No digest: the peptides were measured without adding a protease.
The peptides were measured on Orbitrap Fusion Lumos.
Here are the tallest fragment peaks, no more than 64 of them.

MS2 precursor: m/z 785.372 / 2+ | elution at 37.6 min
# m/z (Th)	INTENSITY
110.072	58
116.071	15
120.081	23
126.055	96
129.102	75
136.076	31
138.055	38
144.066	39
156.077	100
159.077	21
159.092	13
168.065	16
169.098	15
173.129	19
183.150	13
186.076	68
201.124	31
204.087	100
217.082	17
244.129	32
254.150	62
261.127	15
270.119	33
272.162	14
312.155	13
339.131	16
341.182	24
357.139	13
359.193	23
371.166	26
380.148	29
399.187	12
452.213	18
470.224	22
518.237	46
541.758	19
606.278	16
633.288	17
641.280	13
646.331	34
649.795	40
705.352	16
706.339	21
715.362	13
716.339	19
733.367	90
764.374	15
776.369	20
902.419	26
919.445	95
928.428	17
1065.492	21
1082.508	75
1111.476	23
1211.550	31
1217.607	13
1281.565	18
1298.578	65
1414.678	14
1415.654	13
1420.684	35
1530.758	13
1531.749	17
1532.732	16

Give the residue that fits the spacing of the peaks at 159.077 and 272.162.
The spacing of 113.085 matches leucine or isoleucine (L/I), whose residue mass is 113.084.

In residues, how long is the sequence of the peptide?
13 residues.

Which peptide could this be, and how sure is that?
  ASISEYWSKFTNH (99%)

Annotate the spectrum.
110.072 -> Imm-H | 120.081 -> Imm-F | 136.076 -> Imm-Y | 156.077 -> y1 | 159.077 -> b2 | 159.092 -> Imm-W | 173.129 -> internal SI-28 | 201.124 -> internal SI | 217.082 -> internal SE | 254.150 -> b3-18 | 270.119 -> y2 | 272.162 -> b3 | 341.182 -> b4-18 | 359.193 -> b4 | 371.166 -> y3 | 380.148 -> internal SEY | 470.224 -> b5-18 | 518.237 -> y4 | 541.758 -> y8^2 | 606.278 -> y9^2 | 633.288 -> b6-18 | 641.280 -> y10-17^2 | 646.331 -> y5 | 649.795 -> y10^2 | 706.339 -> y11^2 | 716.339 -> y6-17 | 733.367 -> y6 | 776.369 -> precursor-18^2 | 902.419 -> y7-17 | 919.445 -> y7 | 1082.508 -> y8 | 1211.550 -> y9 | 1281.565 -> y10-17 | 1298.578 -> y10 | 1414.678 -> b12

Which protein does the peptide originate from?
Uncharacterized protein LOC108253501 (LOC108253501, A0A1S4ELN8), residues 23 to 35.

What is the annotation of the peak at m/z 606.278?
m/z 606.278, ion y9^2, the last 9 residues (EYWSKFTNH), charge 2+.